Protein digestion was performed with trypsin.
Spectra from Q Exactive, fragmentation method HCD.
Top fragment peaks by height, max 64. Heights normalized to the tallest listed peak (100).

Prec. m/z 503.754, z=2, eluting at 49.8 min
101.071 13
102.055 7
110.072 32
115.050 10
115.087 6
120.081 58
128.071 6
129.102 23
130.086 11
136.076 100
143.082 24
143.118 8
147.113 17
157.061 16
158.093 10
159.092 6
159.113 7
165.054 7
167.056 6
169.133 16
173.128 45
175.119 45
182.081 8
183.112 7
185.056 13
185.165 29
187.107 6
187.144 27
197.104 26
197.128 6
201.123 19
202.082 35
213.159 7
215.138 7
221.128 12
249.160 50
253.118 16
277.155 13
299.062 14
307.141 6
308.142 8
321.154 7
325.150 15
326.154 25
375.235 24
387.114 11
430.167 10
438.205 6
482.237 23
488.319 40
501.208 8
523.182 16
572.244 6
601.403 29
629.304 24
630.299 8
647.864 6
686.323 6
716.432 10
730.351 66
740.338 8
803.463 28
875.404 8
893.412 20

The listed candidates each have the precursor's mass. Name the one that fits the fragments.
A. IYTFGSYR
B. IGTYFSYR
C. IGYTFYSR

Best fit: A
The b and y ions that match come to 6 for A, 2 for B and 2 for C.

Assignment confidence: very strong
What each peak is:
ion	m/z
immonium Y	136.076
y6+	730.351
immonium F	120.081
a2+	249.160
y1+	175.119
y5+	629.304
y4+	482.237
y7+	893.412
b2+	277.155
y1-NH3+	158.093
y7-H2O+	875.404
y2-NH3+	321.154
y7-H2O++	438.205